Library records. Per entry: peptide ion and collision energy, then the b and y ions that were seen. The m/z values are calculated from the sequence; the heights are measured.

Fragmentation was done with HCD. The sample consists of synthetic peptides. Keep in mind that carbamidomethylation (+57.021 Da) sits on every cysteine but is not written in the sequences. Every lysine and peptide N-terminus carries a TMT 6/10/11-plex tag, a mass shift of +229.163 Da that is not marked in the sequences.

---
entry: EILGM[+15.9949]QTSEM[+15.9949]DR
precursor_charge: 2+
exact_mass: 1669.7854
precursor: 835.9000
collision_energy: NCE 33
mz_values: [175.119,290.146,359.213,437.181,472.297,585.381,642.402,653.256,789.438]
intensity_values: [92.3,7.7,100.0,15.4,76.9,61.5,23.1,7.7,7.7]
label: ["y1","y2","b1","y3","b2","b3","b4","y5","b5"]

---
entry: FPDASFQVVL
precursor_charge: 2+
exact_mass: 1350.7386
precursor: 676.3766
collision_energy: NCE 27
mz_values: [231.170,330.239,377.239,589.318,660.355,747.387,894.456,1022.514,1121.583]
intensity_values: [43.2,5.7,9.1,5.7,18.2,100.0,47.7,100.0,51.1]
label: ["y2","y3","b1","b3","b4","b5","b6","b7","b8"]

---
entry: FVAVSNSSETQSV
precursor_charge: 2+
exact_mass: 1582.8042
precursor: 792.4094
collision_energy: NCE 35
mz_values: [118.086,205.118,333.177,377.239,434.225,476.307,547.344,646.413,733.445,847.488,934.520,1021.552,1150.594,1251.642]
intensity_values: [8.0,8.0,3.0,17.0,2.0,30.0,72.0,100.0,36.0,32.0,29.0,16.0,22.0,6.0]
label: ["y1","y2","y3","b1","y4","b2","b3","b4","b5","b6","b7","b8","b9","b10"]

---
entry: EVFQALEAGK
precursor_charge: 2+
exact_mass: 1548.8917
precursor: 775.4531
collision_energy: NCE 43
mz_values: [359.213,376.276,433.297,458.281,504.334,605.350,633.377,733.408,746.461,804.445,817.498,917.529,945.557,1046.572,1092.625,1117.609,1191.693]
intensity_values: [100.0,16.0,25.0,50.0,29.0,32.0,17.0,36.0,12.0,24.0,13.0,9.0,4.0,7.0,4.0,2.0,2.0]
label: ["b1","y1","y2","b2","y3","b3","y4","b4","y5","b5","y6","b6","y7","b7","y8","b8","y9"]

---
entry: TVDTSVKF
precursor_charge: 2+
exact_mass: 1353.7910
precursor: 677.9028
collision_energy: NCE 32
mz_values: [331.218,430.286,523.344,545.313,595.363,622.413,646.361,709.445,733.393,810.492,832.461,925.519,1024.588]
intensity_values: [35.0,22.0,34.0,100.0,66.0,13.0,18.0,19.0,24.0,85.0,26.0,34.0,31.0]
label: ["b1","b2","y2","b3","b7²⁺","y3","b4","y4","b5","y5","b6","y6","y7"]

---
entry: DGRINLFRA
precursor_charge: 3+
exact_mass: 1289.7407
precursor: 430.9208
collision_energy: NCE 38
mz_values: [246.156,279.664,345.197,393.224,402.219,449.769,473.783,506.309,523.303,620.352,733.436]
intensity_values: [11.1,28.6,100.0,85.7,19.0,28.6,71.4,25.4,17.5,41.3,17.5]
label: ["y2","b3²⁺","b1","y3","b2","b6²⁺","y8²⁺","y4","b7²⁺","y5","y6"]

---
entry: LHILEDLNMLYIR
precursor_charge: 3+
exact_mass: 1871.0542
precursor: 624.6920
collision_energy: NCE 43
mz_values: [175.119,240.660,288.203,297.202,343.254,353.744,418.266,451.266,475.779,480.313,564.350,593.397,695.391,706.481,809.434,835.524,922.518,950.551,1037.545,1166.587,1279.672]
intensity_values: [16.0,14.0,4.0,8.0,44.0,3.0,3.0,8.0,9.0,100.0,9.0,19.0,7.0,3.0,9.0,1.0,6.0,4.0,4.0,3.0,1.0]
label: ["y1","b2²⁺","y2","b3²⁺","b1","b4²⁺","b5²⁺","y3","b6²⁺","b2","y4","b3","y5","b4","y6","b5","y7","b6","y8","y9","y10"]

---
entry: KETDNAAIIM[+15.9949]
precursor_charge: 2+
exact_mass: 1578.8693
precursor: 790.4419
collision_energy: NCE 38
mz_values: [166.053,279.137,523.798,559.316,587.428,594.835,651.377,707.919,716.471,932.545,1046.588,1117.625,1188.662,1301.747]
intensity_values: [28.0,19.0,39.0,80.0,4.0,100.0,15.0,1.0,2.0,6.0,6.0,8.0,11.0,2.0]
label: ["y1","y2","b5²⁺","b6²⁺","b1","b7²⁺","b8²⁺","b9²⁺","b2","b4","b5","b6","b7","b8"]

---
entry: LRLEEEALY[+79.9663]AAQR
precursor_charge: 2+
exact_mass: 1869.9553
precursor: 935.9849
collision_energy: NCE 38
mz_values: [175.119,303.178,343.254,374.215,445.252,499.355,500.287,535.806,592.348,612.439,688.281,713.863,741.482,749.381,764.861,784.900,801.365,848.929,870.525,872.403,999.567,1001.445,1070.604,1130.488,1183.688,1259.530,1372.614,1426.718,1568.792,1696.851]
intensity_values: [100.0,29.0,22.0,16.0,17.0,31.0,16.0,26.0,41.0,5.0,10.0,54.0,26.0,22.0,7.0,12.0,8.0,11.0,20.0,30.0,27.0,9.0,11.0,11.0,15.0,5.0,13.0,6.0,9.0,7.0]
label: ["y1","y2","b1","y3","y4","b2","b6²⁺","b7²⁺","b8²⁺","b3","y5","b9²⁺","b4","b10²⁺","y12²⁺","b11²⁺","y6","b12²⁺","b5","y7","b6","y8","b7","y9","b8","y10","y11","b9","b11","b12"]

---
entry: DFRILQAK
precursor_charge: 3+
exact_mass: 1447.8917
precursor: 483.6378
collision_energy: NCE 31
mz_values: [288.189,324.687,345.197,376.276,381.229,437.771,447.313,479.324,492.266,501.800,537.319,552.858,575.371,688.456,801.540]
intensity_values: [1.0,14.0,40.0,14.0,3.0,3.0,26.0,1.0,3.0,6.0,3.0,100.0,21.0,9.0,5.0]
label: ["y3²⁺","b3²⁺","b1","y1","b4²⁺","b5²⁺","y2","y6²⁺","b2","b6²⁺","b7²⁺","y7²⁺","y3","y4","y5"]